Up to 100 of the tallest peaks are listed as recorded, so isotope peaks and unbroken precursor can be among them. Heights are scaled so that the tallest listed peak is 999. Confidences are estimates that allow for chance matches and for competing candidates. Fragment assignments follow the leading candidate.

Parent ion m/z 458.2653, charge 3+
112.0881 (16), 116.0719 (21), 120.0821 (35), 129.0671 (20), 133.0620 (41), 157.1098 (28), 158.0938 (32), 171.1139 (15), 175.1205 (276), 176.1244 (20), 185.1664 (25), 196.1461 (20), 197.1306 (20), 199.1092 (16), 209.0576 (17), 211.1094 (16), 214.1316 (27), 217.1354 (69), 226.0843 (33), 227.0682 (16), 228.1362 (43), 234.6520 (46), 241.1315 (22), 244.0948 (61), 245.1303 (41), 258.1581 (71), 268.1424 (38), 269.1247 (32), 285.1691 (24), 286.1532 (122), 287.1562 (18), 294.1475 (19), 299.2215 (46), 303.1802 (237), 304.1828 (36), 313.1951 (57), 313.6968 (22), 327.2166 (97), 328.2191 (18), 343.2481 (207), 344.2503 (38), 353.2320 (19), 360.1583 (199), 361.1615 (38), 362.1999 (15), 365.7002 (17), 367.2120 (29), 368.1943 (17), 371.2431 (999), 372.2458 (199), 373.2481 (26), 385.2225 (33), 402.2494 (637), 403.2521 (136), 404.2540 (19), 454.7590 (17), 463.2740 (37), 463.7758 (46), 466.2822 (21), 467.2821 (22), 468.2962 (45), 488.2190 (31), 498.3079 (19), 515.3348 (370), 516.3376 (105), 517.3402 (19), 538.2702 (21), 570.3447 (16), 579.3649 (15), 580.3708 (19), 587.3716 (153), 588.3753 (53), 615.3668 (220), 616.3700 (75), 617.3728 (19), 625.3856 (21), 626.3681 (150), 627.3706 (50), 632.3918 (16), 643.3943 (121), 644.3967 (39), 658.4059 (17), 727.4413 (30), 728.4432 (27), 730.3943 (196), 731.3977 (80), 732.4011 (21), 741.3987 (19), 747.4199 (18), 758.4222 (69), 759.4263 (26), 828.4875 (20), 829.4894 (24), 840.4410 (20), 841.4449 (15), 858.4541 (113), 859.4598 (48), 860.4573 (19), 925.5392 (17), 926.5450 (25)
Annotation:
- 112.0881: Imm-R-NH3
- 120.0821: Imm-F
- 157.1098: y1-H2O
- 158.0938: y1-NH3
- 175.1205: y1
- 176.1244: y1 isotope
- 217.1354: internal PF-CO
- 228.1362: internal VQ
- 234.6520: b4 2+
- 241.1315: b2-NH3
- 244.0948: internal DQ
- 245.1303: internal PF
- 258.1581: b2
- 285.1691: y2-H2O
- 286.1532: y2-NH3
- 287.1562: y2-NH3 isotope
- 303.1802: y2
- 304.1828: y2 isotope
- 343.2481: a3
- 344.2503: a3 isotope
- 353.2320: b3-H2O
- 360.1583: internal PFD
- 361.1615: internal PFD isotope
- 365.7002: b6 2+
- 371.2431: b3
- 372.2458: b3 isotope
- 373.2481: b3 2nd isotope
- 385.2225: y3-NH3
- 402.2494: y3
- 403.2521: y3 isotope
- 404.2540: y3 2nd isotope
- 468.2962: b4
- 488.2190: internal PFDQ
- 498.3079: y4-NH3
- 515.3348: y4
- 516.3376: y4 isotope
- 517.3402: y4 2nd isotope
- 587.3716: a5
- 588.3753: a5 isotope
- 615.3668: b5
- 616.3700: b5 isotope
- 617.3728: b5 2nd isotope
- 626.3681: y5-NH3
- 627.3706: y5-NH3 isotope
- 643.3943: y5
- 644.3967: y5 isotope
- 730.3943: b6
- 731.3977: b6 isotope
- 732.4011: b6 2nd isotope
- 741.3987: y6-NH3
- 758.4222: y6
- 759.4263: y6 isotope
- 840.4410: b7-H2O
- 841.4449: b7-H2O isotope
- 858.4541: b7
- 859.4598: b7 isotope
- 860.4573: b7 2nd isotope
Rank 1: RTLPFDQLVQR
Match probability: 0.99
Modifications: none; Molecular formula: C61H101N19O17; Precursor error: +8.6 ppm; Backbone bonds with an ion: 9 of 10; Protein match: tRNA wybutosine-synthesizing protein 5 (TYW5, A2RUC4); Organism: Homo sapiens; Neutral mass: 1371.774 Da; Residues whose order the peaks leave open: R1-T2

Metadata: The sample originates from Homo sapiens. The method of fragmentation was HCD.